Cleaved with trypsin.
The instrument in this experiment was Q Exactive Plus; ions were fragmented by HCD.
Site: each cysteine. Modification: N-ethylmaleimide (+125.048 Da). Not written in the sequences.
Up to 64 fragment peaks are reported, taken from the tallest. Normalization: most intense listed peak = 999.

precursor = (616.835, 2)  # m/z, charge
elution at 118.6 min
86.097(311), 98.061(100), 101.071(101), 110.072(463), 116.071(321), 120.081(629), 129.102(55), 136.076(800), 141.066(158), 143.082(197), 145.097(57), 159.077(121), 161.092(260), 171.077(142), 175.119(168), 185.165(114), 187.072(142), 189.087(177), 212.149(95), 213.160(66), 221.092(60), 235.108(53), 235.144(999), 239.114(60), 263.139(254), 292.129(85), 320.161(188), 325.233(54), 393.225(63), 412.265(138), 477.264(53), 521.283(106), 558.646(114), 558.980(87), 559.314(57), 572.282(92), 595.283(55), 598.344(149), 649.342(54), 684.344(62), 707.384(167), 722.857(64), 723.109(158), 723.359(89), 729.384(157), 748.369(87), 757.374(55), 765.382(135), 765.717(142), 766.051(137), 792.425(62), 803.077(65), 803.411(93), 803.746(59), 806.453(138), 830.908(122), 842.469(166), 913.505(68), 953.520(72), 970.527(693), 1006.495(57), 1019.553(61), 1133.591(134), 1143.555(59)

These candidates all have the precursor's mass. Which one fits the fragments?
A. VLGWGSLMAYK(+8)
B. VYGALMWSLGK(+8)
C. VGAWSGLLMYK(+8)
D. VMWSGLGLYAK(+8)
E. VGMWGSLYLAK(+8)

Candidate B. Count the b and y ions that match: 2 for A, 11 for B, 1 for C, 1 for D and 1 for E.

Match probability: 99%
Peak labels: 86.097 immonium L/I, 136.076 immonium Y, 212.149 y2, 221.092 internal-YG, 235.144 a2, 263.139 b2, 292.129 internal-YGA, 320.161 b3, 325.233 y3, 412.265 y4, 598.344 y5, 729.384 y6, 842.469 y7, 913.505 y8, 970.527 y9, 1133.591 y10